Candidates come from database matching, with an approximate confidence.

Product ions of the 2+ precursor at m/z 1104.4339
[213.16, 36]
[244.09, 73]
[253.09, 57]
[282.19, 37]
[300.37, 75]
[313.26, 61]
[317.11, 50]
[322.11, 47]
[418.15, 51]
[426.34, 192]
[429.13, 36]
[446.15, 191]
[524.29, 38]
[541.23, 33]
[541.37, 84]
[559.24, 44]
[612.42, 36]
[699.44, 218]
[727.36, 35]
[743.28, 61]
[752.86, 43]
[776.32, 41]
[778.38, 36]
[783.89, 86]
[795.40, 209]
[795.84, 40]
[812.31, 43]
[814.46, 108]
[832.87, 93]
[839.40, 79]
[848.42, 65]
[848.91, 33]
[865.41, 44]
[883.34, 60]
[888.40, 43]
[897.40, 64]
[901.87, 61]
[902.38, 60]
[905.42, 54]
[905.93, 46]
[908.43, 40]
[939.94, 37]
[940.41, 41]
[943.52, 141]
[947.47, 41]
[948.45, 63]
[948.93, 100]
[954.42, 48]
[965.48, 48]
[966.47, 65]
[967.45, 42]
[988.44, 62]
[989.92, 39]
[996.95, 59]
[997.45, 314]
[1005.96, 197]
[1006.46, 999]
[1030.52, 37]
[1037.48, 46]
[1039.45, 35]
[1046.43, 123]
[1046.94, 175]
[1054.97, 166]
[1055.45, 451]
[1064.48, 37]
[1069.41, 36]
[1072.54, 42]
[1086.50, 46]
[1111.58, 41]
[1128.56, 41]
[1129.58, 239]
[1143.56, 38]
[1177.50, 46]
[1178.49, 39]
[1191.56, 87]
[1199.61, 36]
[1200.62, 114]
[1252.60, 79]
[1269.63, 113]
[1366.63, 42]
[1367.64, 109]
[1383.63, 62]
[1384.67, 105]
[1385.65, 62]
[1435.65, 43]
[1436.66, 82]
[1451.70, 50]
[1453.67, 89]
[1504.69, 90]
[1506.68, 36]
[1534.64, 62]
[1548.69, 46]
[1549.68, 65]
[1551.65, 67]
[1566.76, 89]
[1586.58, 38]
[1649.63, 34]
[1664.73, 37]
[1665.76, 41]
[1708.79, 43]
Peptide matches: {"DSNELS[Phospho]DS[Phospho]AGEEDSADLK[Label:2H(4)]R[Label:13C(6)]": "99%"}
Modifications: phosphorylation on S6, phosphorylation on S8, a SILAC label on K18 and a heavy SILAC label on R19
Mass error: -0.8 ppm
Explained intensity: 35%
Bonds covered: 14 of 18
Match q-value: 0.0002
Protein match: ATPase MORC2 (MORC2, Q9Y6X9)
Location: 772-790
Protein's organism: Homo sapiens
Stretches of unproven order: S2-N3, S6-S8, K18-R19
Fragment annotation: y_2 (313.26) | b_3 (317.11) | y_3 (426.34) | b_4-NH3 (429.13) | b_4 (446.15) | b_5-H2O (541.23) | y_4 (541.37) | b_5 (559.24) | y_5 (612.42) | y_6 (699.44) | b_7-H3PO4 (743.28) | y_14-H3PO4 2+ (776.32) | y_7 (814.46) | y_15-H3PO4 2+ (832.87) | y_16-H3PO4 2+ (897.40) | y_8 (943.52) | y_17-H3PO4 2+ (954.42) | y_18 2+ (1046.94) | parent-H3PO4 2+ (1055.45) | y_9 (1072.54) | y_10-H2O (1111.58) | y_10 (1129.58) | y_11 (1200.62) | y_12-H3PO4 (1269.63) | y_13-H3PO4 (1384.67) | y_14-H3PO4 (1551.65) | y_14 (1649.63) | y_15-H3PO4 (1664.73)

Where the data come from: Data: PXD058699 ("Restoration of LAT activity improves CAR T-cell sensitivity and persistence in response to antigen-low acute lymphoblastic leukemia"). Material from Homo sapiens was analysed. Recorded for this sample: strain: Jurkat (CD22BBz CAR clone) co-incubated with NALM6; material: cells; time: 15 min co-incubation; extract: phosphopeptides (TiO2 and Fe-NTA enrichment); fraction: high pH fraction 6. Protease: trypsin. The fragmentation method was HCD, and the measurements were made on Q Exactive HF-X.